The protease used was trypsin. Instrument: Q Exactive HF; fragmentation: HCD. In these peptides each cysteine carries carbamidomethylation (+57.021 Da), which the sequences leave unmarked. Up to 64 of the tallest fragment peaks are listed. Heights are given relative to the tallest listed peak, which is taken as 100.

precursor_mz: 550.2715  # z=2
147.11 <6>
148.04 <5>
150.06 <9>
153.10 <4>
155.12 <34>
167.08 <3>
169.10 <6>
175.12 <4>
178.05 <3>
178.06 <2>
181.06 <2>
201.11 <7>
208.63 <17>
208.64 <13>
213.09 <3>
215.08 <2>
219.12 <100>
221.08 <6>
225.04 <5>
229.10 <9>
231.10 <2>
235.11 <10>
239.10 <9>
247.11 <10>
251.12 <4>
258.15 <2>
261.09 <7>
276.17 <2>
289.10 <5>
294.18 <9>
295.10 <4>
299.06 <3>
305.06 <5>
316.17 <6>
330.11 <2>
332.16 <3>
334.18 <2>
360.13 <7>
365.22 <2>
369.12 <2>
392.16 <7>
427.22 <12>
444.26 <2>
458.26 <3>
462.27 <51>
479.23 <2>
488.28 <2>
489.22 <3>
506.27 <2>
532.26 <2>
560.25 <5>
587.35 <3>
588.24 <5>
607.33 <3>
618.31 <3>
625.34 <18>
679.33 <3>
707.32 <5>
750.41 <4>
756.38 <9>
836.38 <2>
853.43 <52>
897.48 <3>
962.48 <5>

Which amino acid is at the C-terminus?
Lysine (K)

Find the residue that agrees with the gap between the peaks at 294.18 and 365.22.
A residue mass of 71.04, that of alanine (A), matches the observed gap of 71.04.

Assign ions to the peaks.
147.11 y1, 169.10 PA internal, 219.12 a2, 229.10 b2-H2O, 247.11 b2, 276.17 y2-H2O, 294.18 y2, 316.17 a3, 332.16 YPA internal, 365.22 y3, 392.16 PMY internal, 427.22 y7++, 444.26 y4-H2O, 462.27 y4, 479.23 YPAF internal, 489.22 PMYP internal, 560.25 PMYPA internal, 625.34 y5, 707.32 PMYPAF internal, 756.38 y6, 853.43 y7

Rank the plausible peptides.
M(ox)VPMYPAFK (99%)

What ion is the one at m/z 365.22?
The ion at m/z 365.22 is y3, corresponding to the last 3 residues (AFK), charge 1+.

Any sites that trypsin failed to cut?
No site was missed.

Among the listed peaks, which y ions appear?
y1, y2, y3, y4, y5, y6 and y7.

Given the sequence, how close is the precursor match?
theoretical_mz=550.2694; error=+3.8 ppm.